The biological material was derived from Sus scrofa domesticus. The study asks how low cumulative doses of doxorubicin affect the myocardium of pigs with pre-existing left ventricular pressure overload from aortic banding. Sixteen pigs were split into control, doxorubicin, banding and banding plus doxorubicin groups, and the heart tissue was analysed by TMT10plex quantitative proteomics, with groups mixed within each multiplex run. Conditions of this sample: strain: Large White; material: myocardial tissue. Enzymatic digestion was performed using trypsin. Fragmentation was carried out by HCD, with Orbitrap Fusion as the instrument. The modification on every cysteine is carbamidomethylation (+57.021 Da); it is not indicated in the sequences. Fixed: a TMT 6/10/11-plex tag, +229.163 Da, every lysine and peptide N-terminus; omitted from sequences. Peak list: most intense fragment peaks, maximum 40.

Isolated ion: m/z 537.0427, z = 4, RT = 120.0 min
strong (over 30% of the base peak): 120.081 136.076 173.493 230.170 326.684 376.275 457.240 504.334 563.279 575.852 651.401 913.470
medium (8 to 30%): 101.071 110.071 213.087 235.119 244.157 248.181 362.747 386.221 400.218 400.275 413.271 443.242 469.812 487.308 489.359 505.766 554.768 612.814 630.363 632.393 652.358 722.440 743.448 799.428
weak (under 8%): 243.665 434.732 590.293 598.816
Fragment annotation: [(376.275, "y1 +K"), (504.334, "y2 +Q"), (651.401, "y3 +F"), (722.440, "y4 +A"), (400.275, "b2 +LG"), (652.358, "b4 +HD"), (326.684, "b4²⁺"), (799.428, "b5 +F"), (400.218, "b5²⁺"), (913.470, "b6 +N"), (457.240, "b6²⁺"), (505.766, "b7²⁺ +P"), (563.279, "b8²⁺ +D"), (612.814, "b9²⁺ +V"), (487.308, "y2-NH3"), (244.157, "y2-NH3²⁺"), (554.768, "b8-NH3²⁺"), (213.087, "internal PD"), (101.071, "Q immonium"), (110.071, "H immonium"), (120.081, "F immonium"), (230.170, "whole tag")]
Suggested sequence: LGHDFNPDVQAAFQK
Probability: 0.99
Alternative assignments: none found
Modified residues: only the fixed ones | Elemental formula: C92[13C]8H151N23[15N]2O27 | Calculated monoisotopic mass: 2144.1420 Da | Explained intensity: 69% | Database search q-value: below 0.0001 | Order not fixed by the main ion series: L1-G2, H3-D4, Q10-A11